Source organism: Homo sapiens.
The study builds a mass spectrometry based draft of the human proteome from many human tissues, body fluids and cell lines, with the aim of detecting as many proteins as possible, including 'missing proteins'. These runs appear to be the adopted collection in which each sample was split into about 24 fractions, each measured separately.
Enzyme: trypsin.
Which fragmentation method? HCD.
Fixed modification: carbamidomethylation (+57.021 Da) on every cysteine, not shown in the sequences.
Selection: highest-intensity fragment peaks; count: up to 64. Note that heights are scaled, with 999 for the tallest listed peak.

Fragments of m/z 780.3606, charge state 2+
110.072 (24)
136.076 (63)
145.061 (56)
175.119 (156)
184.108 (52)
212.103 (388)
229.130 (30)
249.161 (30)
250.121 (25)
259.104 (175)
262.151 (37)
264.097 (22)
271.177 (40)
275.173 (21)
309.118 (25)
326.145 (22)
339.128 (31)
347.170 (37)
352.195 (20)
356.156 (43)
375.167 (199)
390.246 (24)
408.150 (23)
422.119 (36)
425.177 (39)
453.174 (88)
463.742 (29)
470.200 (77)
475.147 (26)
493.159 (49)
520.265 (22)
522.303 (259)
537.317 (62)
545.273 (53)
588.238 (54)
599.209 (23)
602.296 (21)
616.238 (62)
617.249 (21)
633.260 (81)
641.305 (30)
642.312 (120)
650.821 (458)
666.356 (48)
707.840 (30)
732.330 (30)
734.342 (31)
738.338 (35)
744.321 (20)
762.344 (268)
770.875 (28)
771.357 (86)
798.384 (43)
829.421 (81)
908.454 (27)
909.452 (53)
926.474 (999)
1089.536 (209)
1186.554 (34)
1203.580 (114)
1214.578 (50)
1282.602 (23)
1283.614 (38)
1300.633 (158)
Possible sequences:
- SGNPNYPYEFSRK selected as M+1: highly likely
PTMs: none; Formula: C70H99N19O22; Monoisotopic mass: 1557.7212 Da; Explained intensity: 72%; Precursor neutral mass: 1558.707 Da (M+1 peak); Stretches of unproven order: S1-G2, S11-K13
Fragment ions: 390.246: y3 | 537.317: y4 | 666.356: y5 | 829.421: y6 | 926.474: y7 | 463.742: y7++ | 1089.536: y8 | 545.273: y8++ | 1203.580: y9 | 602.296: y9++ | 1300.633: y10 | 650.821: y10++ | 707.840: y11++ | 145.061: b2 | 259.104: b3 | 356.156: b4 | 470.200: b5 | 633.260: b6 | 908.454: y7-H2O | 909.452: y7-NH3 | 1186.554: y9-NH3 | 1283.614: y10-NH3 | 642.312: y10-NH3++ | 339.128: b4-NH3 | 453.174: b5-NH3 | 616.238: b6-NH3 | 771.357: precursor-NH3++ | 184.108: int(NP-CO) | 212.103: int(NP) | 326.145: int(NPN) | 375.167: int(PNY) | 136.076: Imm-Y